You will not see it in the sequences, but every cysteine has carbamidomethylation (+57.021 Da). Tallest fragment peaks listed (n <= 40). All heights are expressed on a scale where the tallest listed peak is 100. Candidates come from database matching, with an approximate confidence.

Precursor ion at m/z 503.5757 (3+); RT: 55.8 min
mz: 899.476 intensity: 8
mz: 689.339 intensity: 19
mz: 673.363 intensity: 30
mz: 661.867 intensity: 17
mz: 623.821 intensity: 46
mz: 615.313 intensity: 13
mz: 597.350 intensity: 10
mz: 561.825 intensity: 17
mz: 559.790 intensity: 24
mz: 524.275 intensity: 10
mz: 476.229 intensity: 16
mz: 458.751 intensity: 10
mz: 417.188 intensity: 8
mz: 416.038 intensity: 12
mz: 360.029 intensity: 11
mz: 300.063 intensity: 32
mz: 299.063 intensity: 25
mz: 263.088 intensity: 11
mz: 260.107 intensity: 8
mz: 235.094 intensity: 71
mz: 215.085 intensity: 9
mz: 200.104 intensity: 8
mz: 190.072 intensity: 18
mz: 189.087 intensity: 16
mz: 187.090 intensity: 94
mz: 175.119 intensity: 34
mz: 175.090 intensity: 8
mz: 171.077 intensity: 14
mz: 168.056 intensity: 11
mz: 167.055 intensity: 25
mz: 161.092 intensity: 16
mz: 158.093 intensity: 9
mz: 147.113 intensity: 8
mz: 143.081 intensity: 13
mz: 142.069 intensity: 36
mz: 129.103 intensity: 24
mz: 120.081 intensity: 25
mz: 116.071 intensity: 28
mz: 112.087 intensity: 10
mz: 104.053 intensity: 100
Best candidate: MMQAMSRPLNSSR (very strong, 99%)
Calculated monoisotopic mass: 1507.7058 Da | Explained intensity: 44% | Species: Leishmania tarentolae | Observed mass: 1507.705 Da | Residues the ladder does not order: S6-R7, P8-S12
Peaks accounted for:
mz: 899.476 intensity: 8 id: y8-NH3
mz: 689.339 intensity: 19 id: y12++
mz: 673.363 intensity: 30 id: y6
mz: 661.867 intensity: 17 id: ?
mz: 623.821 intensity: 46 id: y11++
mz: 615.313 intensity: 13 id: ?
mz: 597.350 intensity: 10 id: ?
mz: 561.825 intensity: 17 id: ?
mz: 559.790 intensity: 24 id: y10++
mz: 524.275 intensity: 10 id: y9++
mz: 476.229 intensity: 16 id: ?
mz: 458.751 intensity: 10 id: y8++
mz: 417.188 intensity: 8 id: ?
mz: 416.038 intensity: 12 id: ?
mz: 360.029 intensity: 11 id: ?
mz: 300.063 intensity: 32 id: ?
mz: 299.063 intensity: 25 id: ?
mz: 263.088 intensity: 11 id: b2
mz: 260.107 intensity: 8 id: int MQ
mz: 235.094 intensity: 71 id: a2
mz: 215.085 intensity: 9 id: ?
mz: 200.104 intensity: 8 id: int QA
mz: 190.072 intensity: 18 id: ?
mz: 189.087 intensity: 16 id: ?
mz: 187.090 intensity: 94 id: ?
mz: 175.119 intensity: 34 id: y1
mz: 175.090 intensity: 8 id: ?
mz: 171.077 intensity: 14 id: ?
mz: 168.056 intensity: 11 id: ?
mz: 167.055 intensity: 25 id: ?
mz: 161.092 intensity: 16 id: ?
mz: 158.093 intensity: 9 id: y1-NH3
mz: 147.113 intensity: 8 id: ?
mz: 143.081 intensity: 13 id: ?
mz: 142.069 intensity: 36 id: ?
mz: 129.103 intensity: 24 id: ?
mz: 120.081 intensity: 25 id: ?
mz: 116.071 intensity: 28 id: ?
mz: 112.087 intensity: 10 id: imm(R-NH3)
mz: 104.053 intensity: 100 id: imm(M)

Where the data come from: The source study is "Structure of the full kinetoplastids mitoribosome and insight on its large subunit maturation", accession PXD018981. Organisms in this study: Leishmania tarentolae and Trypanosoma cruzi cruzi. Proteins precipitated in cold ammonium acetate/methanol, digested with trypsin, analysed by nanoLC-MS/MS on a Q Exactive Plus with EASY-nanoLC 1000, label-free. Proteins were digested with trypsin.